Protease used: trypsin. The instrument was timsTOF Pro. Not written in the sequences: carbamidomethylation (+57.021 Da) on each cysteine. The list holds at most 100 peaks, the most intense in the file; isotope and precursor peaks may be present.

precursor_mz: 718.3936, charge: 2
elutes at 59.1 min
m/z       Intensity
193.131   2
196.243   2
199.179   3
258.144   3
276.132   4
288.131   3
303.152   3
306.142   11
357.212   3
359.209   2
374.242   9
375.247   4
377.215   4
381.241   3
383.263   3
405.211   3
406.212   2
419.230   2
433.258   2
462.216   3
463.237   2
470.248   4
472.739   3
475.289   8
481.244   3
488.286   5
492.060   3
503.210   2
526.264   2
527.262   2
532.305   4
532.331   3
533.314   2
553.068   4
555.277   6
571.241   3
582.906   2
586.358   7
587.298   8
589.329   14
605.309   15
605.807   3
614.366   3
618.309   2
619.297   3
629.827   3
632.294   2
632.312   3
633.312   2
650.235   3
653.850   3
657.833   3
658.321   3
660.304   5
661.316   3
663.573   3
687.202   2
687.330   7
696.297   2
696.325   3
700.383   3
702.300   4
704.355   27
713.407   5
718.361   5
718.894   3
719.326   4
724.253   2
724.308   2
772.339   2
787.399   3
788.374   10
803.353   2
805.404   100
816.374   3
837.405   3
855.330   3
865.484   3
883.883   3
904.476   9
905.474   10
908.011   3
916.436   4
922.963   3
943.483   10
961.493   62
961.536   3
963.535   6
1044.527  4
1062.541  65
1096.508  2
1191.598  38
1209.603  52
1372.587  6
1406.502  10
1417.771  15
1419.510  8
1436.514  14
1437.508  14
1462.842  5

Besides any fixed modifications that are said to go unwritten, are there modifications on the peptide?
No reportable modification.

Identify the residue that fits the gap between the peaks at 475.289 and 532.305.
Difference 57.016, in line with glycine (G) (residue mass 57.021).

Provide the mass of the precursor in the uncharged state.
1434.773 Da [(m/z − 1.00728) × 2].

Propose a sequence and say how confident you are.
1. LIFTGVTDTNNLK - secure, 99%

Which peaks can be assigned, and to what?
- a(2), 199.18
- int. TGV, 258.14
- int. FTG-H2O, 288.13
- int. FTG, 306.14
- y(3)-NH3, 357.21
- b(3), 374.24
- b(3) 13C, 375.25
- int. FTGV, 405.21
- int. IFTG, 419.23
- y(9)-NH3++, 472.74
- b(4), 475.29
- y(9)++, 481.24
- y(4), 488.29
- b(5), 532.31
- b(5) 13C, 533.31
- y(5), 589.33
- y(11)++, 605.31
- y(11)++ 13C, 605.81
- y(6)-NH3, 687.33
- y(6), 704.36
- y(7)-H2O, 787.40
- y(7)-NH3, 788.37
- y(7), 805.40
- y(8), 904.48
- y(8) 13C, 905.47
- y(9)-H2O, 943.48
- y(9), 961.49
- b(10)-H2O, 1044.53
- b(10), 1062.54
- y(11)-H2O, 1191.60
- y(11), 1209.60

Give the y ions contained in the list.
y4, y5, y6, y7, y8, y9 and y11.

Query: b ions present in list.
b3, b4, b5 and b10.

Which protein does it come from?
Vitellogenin domain-containing protein (pum2, A0A8C7PRF0, Oncorhynchus mykiss), residues 2430 to 2442 (other genes whose proteins hold it: 1).

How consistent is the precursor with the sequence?
The calculated value is m/z 718.3932, and the resulting error is +0.6 ppm.